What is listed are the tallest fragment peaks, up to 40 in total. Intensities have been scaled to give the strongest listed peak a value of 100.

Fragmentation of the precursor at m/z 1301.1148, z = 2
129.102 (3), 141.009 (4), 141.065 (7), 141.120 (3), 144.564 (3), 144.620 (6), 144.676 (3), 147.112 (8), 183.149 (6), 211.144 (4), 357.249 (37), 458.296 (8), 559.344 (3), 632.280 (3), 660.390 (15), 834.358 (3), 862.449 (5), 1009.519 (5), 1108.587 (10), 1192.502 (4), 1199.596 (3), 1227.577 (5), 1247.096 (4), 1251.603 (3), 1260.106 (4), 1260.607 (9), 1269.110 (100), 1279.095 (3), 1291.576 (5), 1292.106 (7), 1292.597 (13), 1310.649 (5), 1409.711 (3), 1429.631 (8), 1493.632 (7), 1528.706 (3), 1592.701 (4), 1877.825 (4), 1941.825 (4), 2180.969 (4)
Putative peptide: ARM[Oxidation]QEAMTQEVSDVFSDTTTPIK
Certainty: fairly confident
Not ruled out: ARMQEAM[Oxidation]TQEVSDVFSDTTTPIK, doubtful
Modifications: oxidation on M3
Chemical formula: C108H177N29O41S2
Error: +2.0 ppm
Intensity explained: 84%
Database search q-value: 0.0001
Taxon: Homo sapiens
Order taken from the database: A1-E5, A6-M7, T8-E10, S12-D13, S16-D17, P21-I22
Labelled peaks for the first candidate:
- 1269.11: prec-CH4SO^2
- 357.25: y3
- 660.39: y6
- 1292.60: prec-NH3^2
- 1108.59: y10
- 458.30: y4
- 1429.63: b13-CH4SO
- 147.11: y1
- 1292.11: prec-H2O^2
- 1493.63: b13
- 183.15: int PI-CO
- 1310.65: y12
- 1009.52: y9
- 1227.58: b11-CH4SO
- 862.45: y8
- 1291.58: b11
- 1877.83: b17-CH4SO
- 1941.83: b17
- 211.14: int PI
- 1192.50: b10
- 1592.70: b14
- 2180.97: b20-CH4SO
- 632.28: b5
- 1528.71: b14-CH4SO
- 834.36: b7
- 1409.71: y13
- 129.10: y1-H2O
- 559.34: y5

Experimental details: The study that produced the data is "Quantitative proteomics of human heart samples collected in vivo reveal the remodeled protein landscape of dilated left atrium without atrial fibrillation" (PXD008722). The sample under study is from Homo sapiens. Conditions of this sample: material: right atrium biopsy; clinical group: mitral valve regurgitation; fraction: 12. The peptides result from digestion with trypsin. Instrument: Q Exactive; fragmentation: HCD.